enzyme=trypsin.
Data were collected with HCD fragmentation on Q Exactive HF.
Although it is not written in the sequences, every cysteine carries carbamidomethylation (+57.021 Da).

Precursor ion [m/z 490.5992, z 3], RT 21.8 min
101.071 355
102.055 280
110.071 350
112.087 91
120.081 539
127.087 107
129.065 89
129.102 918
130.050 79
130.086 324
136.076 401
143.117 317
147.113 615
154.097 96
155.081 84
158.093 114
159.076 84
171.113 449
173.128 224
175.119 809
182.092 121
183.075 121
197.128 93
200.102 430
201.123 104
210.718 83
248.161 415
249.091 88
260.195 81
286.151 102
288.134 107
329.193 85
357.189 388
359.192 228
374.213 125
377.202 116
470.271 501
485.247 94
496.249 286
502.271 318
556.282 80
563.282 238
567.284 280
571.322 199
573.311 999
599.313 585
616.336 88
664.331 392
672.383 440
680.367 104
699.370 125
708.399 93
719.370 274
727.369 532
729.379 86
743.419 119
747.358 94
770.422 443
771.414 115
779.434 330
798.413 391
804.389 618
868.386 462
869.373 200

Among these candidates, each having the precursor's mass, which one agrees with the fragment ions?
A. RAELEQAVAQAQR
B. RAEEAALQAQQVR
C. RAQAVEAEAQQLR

Pick A, RAELEQAVAQAQR.

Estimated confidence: 99%
Peak labels:
mz,ion
101.071,imm(Q)
102.055,imm(E)
112.087,imm(R-NH3)
158.093,y1-NH3
175.119,y1
286.151,y2-NH3
329.193,a3
357.189,b3
374.213,y3
470.271,b4
485.247,y4-NH3
502.271,y4
556.282,y5-NH3
571.322,a5
573.311,y5
599.313,b5
672.383,y6
727.369,b6
743.419,y7
798.413,b7